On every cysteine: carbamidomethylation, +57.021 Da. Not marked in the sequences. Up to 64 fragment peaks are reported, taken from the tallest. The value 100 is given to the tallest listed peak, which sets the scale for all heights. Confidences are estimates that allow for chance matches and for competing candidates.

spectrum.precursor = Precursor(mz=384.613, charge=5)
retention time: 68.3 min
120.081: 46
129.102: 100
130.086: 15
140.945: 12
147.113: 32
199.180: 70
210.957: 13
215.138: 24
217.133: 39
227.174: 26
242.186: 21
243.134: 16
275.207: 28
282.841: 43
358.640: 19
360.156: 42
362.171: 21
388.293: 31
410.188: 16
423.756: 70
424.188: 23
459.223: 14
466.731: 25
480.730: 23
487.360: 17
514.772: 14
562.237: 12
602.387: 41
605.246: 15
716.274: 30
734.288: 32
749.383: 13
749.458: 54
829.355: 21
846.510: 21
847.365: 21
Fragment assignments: imm F (120.081) | y1-H2O (129.102) | y1-NH3 (130.086) | y1 (147.113) | a2 (199.180) | LE-CO internal (215.138) | b2 (227.174) | LK internal (242.186) | LE internal (243.134) | y2 (275.207) | y7+++ (282.841) | PFD internal (360.156) | FDV internal (362.171) | y3 (388.293) | y7++ (423.756) | PFDV internal (459.223) | b9++ (480.730) | y4 (487.360) | y5 (602.387) | y6 (749.458) | y7 (846.510)
Candidate peptides:
1. ILEADHHGSIPFDVLKK [high]
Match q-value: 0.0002

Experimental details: Taxon: Trichoplusia ni. Experimental condition: strain: High Five cells; material: purified recombinant human UBR4/KCMF1/CALM1 complex with copurified insect proteins; extract: HisTrap affinity and size-exclusion purification. The proteins had been digested by trypsin. The instrument in this experiment was Orbitrap Exploris 480; ions were fragmented by HCD.